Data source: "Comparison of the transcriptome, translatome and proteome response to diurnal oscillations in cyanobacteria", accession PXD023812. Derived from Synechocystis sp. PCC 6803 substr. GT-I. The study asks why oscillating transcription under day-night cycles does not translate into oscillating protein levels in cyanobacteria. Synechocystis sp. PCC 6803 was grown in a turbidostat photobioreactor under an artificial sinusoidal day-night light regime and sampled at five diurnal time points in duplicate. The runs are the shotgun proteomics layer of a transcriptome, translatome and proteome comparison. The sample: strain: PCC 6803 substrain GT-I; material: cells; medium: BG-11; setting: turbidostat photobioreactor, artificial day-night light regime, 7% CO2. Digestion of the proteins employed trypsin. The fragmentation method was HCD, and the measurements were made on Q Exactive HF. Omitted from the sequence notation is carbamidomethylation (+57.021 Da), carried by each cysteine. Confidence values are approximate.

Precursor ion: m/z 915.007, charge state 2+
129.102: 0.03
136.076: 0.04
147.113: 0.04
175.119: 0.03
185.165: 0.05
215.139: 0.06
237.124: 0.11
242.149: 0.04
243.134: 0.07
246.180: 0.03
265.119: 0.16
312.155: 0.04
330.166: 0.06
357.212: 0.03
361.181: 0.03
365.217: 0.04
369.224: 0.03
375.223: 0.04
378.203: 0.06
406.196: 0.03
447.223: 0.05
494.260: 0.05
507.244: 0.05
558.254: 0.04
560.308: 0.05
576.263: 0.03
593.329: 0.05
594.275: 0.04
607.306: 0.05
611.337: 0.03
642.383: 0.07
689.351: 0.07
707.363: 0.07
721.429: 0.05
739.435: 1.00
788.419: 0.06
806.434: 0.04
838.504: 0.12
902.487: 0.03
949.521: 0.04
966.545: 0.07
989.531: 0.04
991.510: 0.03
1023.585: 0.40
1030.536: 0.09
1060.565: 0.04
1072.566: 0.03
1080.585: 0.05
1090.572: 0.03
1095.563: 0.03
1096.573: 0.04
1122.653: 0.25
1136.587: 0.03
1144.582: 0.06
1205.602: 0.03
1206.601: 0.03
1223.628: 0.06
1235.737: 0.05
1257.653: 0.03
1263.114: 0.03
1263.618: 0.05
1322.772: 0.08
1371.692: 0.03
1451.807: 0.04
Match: TYLESLVGQVPPGIEVK
ID confidence: confident
Not ruled out: -
Modifications: none | Chemical formula: C84H137N19O26 | Calculated mass: 1827.9982 Da | Matched intensity: 75% | Bond coverage: 12 of 16 | Protein: Slr0670 protein (slr0670, P72937) | Order not fixed by the main ion series: T1-Y2, G8-Q9, P12-I14
Marked peaks:
129.102 y1-H2O
136.076 imm Y
147.113 y1
215.139 int(LE-CO)
237.124 a2
243.134 int(LE)
246.180 y2
265.119 b2
312.155 int(LES-H2O)
330.166 int(LES)
357.212 y3-H2O
365.217 int(PPGI)
375.223 y3
378.203 b3
406.196 int(YLE)
494.260 int(PPGIE)
507.244 b4
576.263 b5-H2O
593.329 int(PPGIEV)
594.275 b5
642.383 y6
689.351 b6-H2O
707.363 b6
721.429 y7-H2O
739.435 y7
788.419 b7-H2O
806.434 b7
838.504 y8
991.510 b9
1023.585 y10
1072.566 b10-H2O
1090.572 b10
1122.653 y11
1235.737 y12
1322.772 y13
1451.807 y14